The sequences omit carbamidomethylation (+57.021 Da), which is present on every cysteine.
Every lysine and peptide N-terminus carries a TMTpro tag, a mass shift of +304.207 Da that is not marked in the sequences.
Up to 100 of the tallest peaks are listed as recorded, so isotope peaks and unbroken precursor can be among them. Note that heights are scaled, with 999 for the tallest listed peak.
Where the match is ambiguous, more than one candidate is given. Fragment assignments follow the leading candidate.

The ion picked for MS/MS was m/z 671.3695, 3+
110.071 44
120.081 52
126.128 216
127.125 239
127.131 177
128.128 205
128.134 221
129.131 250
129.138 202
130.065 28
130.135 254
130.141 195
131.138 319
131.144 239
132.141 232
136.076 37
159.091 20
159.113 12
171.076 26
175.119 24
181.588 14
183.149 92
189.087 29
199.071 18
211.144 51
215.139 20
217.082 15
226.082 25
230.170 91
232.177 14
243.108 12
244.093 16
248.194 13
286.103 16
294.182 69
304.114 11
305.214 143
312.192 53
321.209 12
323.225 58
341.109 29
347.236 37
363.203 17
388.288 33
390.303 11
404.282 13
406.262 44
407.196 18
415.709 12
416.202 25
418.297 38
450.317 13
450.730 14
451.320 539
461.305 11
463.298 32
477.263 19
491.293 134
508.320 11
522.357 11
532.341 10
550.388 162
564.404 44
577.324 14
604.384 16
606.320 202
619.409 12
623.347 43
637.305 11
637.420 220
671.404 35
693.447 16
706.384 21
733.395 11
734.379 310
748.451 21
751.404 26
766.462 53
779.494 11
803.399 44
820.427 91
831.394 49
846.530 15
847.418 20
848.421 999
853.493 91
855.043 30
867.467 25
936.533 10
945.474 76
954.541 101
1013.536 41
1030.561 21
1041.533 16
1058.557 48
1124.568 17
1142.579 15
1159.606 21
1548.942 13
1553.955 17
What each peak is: 126.128 tag reporter | 127.125 tag reporter | 127.131 tag reporter | 128.128 tag reporter | 128.134 tag reporter | 129.131 tag reporter | 129.138 tag reporter | 130.135 tag reporter | 130.141 tag reporter | 131.138 tag reporter | 131.144 tag reporter | 132.141 tag reporter | 159.091 imm(W) | 171.076 int TS-H2O | 183.149 int PL-CO | 189.087 int TS | 199.071 int SE-H2O | 211.144 int PL | 215.139 int LT | 217.082 int SE | 243.108 int QN | 244.093 int DQ | 286.103 int SES-H2O | 294.182 int PLT-H2O | 304.114 int SES | 305.214 tag ion | 312.192 int PLT | 451.320 y1 | 463.298 a1 | 491.293 b1 | 550.388 y2 | 606.320 b2 | 619.409 y3-H2O | 637.420 y3 | 706.384 a3 | 734.379 b3 | 748.451 y4-H2O | 766.462 y4 | 820.427 a4 | 831.394 b4-NH3 | 848.421 b4 | 853.493 y5 | 936.533 y6-H2O | 945.474 b5 | 954.541 y6 | 1030.561 a6 | 1041.533 b6-NH3 | 1058.557 b6 | 1142.579 b7-NH3 | 1159.606 b7
Candidate sequences:
1. WDQNPLTSESVK | 99%
Mods: only the fixed ones
Molecular formula: C77[13C]14H144N18[15N]4O28
Theoretical neutral mass: 2011.0872 Da
Precursor error: -0.2 ppm
Backbone bonds with an ion: 11 of 11
Taxon: Mus musculus
Order taken from the database: none

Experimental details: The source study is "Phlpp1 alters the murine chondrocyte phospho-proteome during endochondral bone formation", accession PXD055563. The biological source of the sample is Mus musculus. Protease for the digest: trypsin. Measurements were performed with Orbitrap Fusion Lumos as the instrument.